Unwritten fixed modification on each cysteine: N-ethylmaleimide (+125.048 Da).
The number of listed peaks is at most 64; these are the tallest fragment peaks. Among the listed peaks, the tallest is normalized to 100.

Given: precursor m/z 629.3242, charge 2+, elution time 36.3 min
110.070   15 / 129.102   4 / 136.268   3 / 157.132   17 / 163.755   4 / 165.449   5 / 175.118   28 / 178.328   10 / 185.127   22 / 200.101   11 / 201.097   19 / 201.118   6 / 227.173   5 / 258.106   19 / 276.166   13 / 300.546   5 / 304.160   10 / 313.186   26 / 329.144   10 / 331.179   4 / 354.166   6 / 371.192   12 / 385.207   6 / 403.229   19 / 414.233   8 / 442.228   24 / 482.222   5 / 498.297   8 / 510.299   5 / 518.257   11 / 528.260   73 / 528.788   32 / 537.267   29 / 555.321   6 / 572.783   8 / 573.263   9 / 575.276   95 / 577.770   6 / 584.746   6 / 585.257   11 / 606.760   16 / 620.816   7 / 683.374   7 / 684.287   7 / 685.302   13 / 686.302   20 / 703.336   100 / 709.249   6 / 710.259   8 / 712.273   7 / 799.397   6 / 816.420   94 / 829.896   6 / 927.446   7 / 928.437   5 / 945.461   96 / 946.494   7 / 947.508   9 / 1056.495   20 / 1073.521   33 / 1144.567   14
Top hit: LAQELQGDVER, probability 99%
PTMs: none
Formula: C52H88N16O20
Monoisotopic mass: 1256.6361 Da
Mass error: -1.8 ppm
Matched intensity: 75%
Bond coverage: 10 of 10
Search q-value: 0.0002
Order taken from the database: none
Peak annotations: y6 = 703.336, y8 = 945.461, y5 = 575.276, y7 = 816.420, y9-H2O++ = 528.260, y9 = 1073.521, y9++ = 537.267, y1 = 175.118, b3 = 313.186, b4 = 442.228, b2 = 185.127, y6-NH3 = 686.302, y9-NH3 = 1056.495, y3 = 403.229, internal QE = 258.106, a2 = 157.132, y10 = 1144.567, internal QEL = 371.192, internal AQ = 200.101, y4 = 518.257, internal AQE = 329.144, y2 = 304.160, y10++ = 572.783, a4 = 414.233, y8-H2O = 927.446, prec-NH3++ = 620.816, b6 = 683.374, y7-NH3 = 799.397, y8-NH3 = 928.437

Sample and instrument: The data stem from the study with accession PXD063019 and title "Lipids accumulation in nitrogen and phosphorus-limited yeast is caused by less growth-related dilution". The study covers Yarrowia lipolytica and Rhodotorula toruloides. Recorded for this sample: strain: IFO0880; material: cells; method: label-free data-dependent acquisition, Orbitrap Fusion Lumos. The sample was digested using trypsin. Fragmented using HCD.